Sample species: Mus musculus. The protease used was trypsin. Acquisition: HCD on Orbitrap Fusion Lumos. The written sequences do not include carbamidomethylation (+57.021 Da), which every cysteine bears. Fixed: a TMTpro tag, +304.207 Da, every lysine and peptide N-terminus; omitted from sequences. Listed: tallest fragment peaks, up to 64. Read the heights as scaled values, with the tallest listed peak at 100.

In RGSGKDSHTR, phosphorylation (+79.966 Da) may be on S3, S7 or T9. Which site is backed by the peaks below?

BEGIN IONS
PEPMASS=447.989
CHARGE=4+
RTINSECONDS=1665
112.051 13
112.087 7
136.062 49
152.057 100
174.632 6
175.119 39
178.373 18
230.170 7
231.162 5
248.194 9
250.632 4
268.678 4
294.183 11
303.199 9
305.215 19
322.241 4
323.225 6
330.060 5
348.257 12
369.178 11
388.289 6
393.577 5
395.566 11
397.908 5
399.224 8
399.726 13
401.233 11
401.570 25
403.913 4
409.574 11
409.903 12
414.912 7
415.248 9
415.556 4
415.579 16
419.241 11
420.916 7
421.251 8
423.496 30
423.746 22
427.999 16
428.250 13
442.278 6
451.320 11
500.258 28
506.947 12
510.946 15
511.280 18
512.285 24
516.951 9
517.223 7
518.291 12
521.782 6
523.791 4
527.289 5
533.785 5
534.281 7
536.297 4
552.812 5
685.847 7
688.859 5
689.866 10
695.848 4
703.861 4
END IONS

The peptide is RGS(ph)GKDSHTR; the site is S3. ion(s): y4 2+ at 250.632, y4 at 500.258 and y7 2+ at 552.812 | fits: S3 | does not fit: S7. The modification must be on S3, not on T9, to fit y4 at 500.258, y7 2+ at 552.812 and b7 2+ at 688.859.

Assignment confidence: 99%
Marked peaks:
m/z 112.087: immonium R-NH3
m/z 175.119: y1
m/z 231.162: b1 2+
m/z 250.632: y4 2+
m/z 294.183: b3-H3PO4 2+
m/z 305.215: intact tag
m/z 423.496: prec-H3PO4 4+
m/z 423.746: prec-H3PO4 4+ isotope
m/z 500.258: y4
m/z 552.812: y7 2+
m/z 688.859: b7 2+